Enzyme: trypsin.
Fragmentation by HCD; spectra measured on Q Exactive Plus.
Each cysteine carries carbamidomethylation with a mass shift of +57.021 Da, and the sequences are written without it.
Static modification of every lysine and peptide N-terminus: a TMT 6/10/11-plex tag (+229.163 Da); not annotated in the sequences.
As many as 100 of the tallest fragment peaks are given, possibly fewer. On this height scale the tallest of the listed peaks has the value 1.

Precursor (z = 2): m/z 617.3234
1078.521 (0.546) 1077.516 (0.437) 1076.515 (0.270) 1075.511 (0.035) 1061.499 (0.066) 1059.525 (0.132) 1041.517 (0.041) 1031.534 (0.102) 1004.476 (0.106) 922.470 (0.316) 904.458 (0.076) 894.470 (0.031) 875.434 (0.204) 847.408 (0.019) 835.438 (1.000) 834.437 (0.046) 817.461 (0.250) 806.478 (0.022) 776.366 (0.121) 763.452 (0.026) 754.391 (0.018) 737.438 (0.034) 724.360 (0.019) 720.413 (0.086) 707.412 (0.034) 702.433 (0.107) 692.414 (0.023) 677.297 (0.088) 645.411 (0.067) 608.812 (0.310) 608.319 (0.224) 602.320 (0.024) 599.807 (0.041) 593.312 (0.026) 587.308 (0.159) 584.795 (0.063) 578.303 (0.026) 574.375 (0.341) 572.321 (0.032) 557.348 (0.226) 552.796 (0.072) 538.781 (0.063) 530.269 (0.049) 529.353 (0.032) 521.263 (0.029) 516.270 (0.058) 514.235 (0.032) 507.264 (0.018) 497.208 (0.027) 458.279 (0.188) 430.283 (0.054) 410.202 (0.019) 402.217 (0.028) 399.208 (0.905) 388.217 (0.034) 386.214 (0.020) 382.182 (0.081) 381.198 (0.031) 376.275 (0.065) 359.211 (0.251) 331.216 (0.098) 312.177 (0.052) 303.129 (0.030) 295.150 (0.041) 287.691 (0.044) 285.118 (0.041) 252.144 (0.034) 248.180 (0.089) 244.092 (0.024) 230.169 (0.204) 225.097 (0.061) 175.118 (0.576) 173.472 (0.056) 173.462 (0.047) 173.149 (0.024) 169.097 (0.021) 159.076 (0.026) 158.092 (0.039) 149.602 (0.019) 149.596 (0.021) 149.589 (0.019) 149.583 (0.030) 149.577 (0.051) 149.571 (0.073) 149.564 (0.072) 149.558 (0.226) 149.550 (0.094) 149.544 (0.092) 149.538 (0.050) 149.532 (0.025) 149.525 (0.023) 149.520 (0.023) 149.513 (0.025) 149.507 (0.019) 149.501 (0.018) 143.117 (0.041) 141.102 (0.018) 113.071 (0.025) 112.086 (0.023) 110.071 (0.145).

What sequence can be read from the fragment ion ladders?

The precursor, m/z 617.3234 with charge state 2+, has neutral mass 1232.632 Da.

Beginning at water plus a proton (19.018), read the y ions from the C-terminus:
y1 175.118: +156.100 = R
y2 312.177: +137.059 = H
y3 399.208: +87.031 = S
y4 514.235: +115.027 = D
y5 677.297: +163.062 = Y
y6 776.366: +99.069 = V
y7 875.434: +99.068 = V
From the last y ion to the intact peptide (MH+): 358.21 = E with the terminal +229.16

Here is the b series, read from the N-terminus and starting from a proton (1.007):
b1 359.211: +358.204 = E with the terminal +229.16
b2 458.279: +99.068 = V
b3 557.348: +99.069 = V
b4 720.413: +163.065 = Y
b5 835.438: +115.025 = D
b6 922.470: +87.032 = S
b7 1059.525: +137.055 = H
Mass difference, last b ion to MH+ minus H2O: 156.10 = R

The spectrum matches EVVYDSHR, whose calculated mass is 1232.635 Da.

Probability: 0.99
Peak identities:
175.118	y1
312.177	y2
399.208	y3
514.235	y4
677.297	y5
776.366	y6
875.434	y7
359.211	b1
458.279	b2
557.348	b3
720.413	b4
835.438	b5
922.470	b6
1059.525	b7
530.269	b7^2
158.092	y1-NH3
295.150	y2-NH3
381.198	y3-H2O
382.182	y3-NH3
497.208	y4-NH3
904.458	b6-H2O
1041.517	b7-H2O
521.263	b7-H2O^2
331.216	a1
430.283	a2
529.353	a3
692.414	a4
894.470	a6
1031.534	a7
608.319	parent-H2O^2
608.812	parent-NH3^2
225.097	internal SH
110.071	H immonium
112.086	R-NH3 immonium
230.169	cleaved tag